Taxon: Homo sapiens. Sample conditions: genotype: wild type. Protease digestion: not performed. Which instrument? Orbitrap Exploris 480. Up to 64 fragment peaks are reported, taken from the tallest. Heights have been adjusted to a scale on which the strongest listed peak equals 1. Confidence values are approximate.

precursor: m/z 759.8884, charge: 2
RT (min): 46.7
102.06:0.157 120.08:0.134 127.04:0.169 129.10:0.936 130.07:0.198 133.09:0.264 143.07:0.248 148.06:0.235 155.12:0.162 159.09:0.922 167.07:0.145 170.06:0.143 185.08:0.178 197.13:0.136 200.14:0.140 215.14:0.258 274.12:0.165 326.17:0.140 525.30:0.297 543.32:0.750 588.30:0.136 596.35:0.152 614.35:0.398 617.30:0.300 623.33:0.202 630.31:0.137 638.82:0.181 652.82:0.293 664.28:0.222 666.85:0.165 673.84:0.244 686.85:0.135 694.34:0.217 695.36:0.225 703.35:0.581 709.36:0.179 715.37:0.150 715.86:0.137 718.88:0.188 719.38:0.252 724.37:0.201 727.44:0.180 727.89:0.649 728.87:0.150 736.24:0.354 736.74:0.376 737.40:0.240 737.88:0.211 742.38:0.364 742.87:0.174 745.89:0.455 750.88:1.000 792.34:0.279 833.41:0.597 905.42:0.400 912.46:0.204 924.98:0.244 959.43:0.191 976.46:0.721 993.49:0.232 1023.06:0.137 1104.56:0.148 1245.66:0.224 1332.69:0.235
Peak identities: {"y2-H2O": 197.13, "y2": 215.14, "y6-H2O": 525.30, "y6": 543.32, "b11 2+": 617.30, "b12 2+": 652.82, "b5": 664.28, "y8": 727.44, "parent-CH4SO 2+": 727.89, "parent-H2O 2+": 750.88, "b6": 792.34, "b8-NH3": 959.43, "b8": 976.46}
Best candidate: C[Carbamidomethyl]KIM[Oxidation]DQAITVGAPV
Probability correct: 80%
Other candidates: C[Carbamidomethyl]KIM[Oxidation]DQIATVGAPV (prob. 5%)
The peaks leave doubt about the order of one residue pair.